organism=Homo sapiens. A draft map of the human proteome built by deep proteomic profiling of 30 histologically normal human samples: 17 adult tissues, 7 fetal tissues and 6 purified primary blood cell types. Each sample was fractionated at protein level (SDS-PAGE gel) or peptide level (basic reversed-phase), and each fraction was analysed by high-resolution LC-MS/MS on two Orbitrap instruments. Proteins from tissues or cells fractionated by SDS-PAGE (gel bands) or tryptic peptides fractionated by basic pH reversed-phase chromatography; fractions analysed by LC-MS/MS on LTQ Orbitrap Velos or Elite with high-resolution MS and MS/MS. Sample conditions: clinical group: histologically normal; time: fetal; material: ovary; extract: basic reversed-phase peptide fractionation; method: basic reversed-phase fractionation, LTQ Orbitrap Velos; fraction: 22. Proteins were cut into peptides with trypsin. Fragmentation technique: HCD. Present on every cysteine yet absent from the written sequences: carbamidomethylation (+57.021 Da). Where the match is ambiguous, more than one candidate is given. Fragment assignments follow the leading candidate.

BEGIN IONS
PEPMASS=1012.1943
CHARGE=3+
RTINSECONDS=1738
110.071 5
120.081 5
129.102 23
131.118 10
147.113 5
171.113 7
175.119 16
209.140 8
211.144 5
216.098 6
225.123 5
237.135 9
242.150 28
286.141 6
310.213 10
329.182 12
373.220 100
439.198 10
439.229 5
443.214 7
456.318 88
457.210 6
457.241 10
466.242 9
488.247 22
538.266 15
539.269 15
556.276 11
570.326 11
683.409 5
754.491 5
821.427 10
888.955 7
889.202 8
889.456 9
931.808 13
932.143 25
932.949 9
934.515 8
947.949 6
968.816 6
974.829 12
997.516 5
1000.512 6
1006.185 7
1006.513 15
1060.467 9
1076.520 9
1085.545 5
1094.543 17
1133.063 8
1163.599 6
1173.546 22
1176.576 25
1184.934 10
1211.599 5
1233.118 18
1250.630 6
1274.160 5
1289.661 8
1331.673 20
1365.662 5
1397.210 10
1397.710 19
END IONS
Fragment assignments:
175.12 → y1 +R
373.22 → y3 +PT
488.25 → y4 +D
947.95 → y15++
1076.52 → y17++ +EK
1133.06 → y18++ +L
1176.58 → y19++ +S
1233.12 → y20++ +L
1289.66 → y21++ +L
1397.21 → y23++ +SQ
931.81 → y23+++
242.15 → b2 +LQ
329.18 → b3 +S
457.24 → b4 +Q
570.33 → b5 +L
683.41 → b6 +L
1274.16 → b21++
1331.67 → b22++ +D
225.12 → b2-NH3
439.23 → b4-H2O
1006.19 → precursor-H2O+++
1006.51 → precursor-NH3+++
216.10 → int. QS
120.08 → immonium F
932.14 → y23+++ M+1
1397.71 → y23++ M+1
Rank 1: LQSQLLSLEKEVEEYKNFRPDDPTR (0.90)
Molecular formula: C133H212N36O45; Mass error: +6.7 ppm; Intensity explained: 50%; Backbone bonds with an ion: 11 of 24; From protein: Dynamin-2 (DNM2, P50570)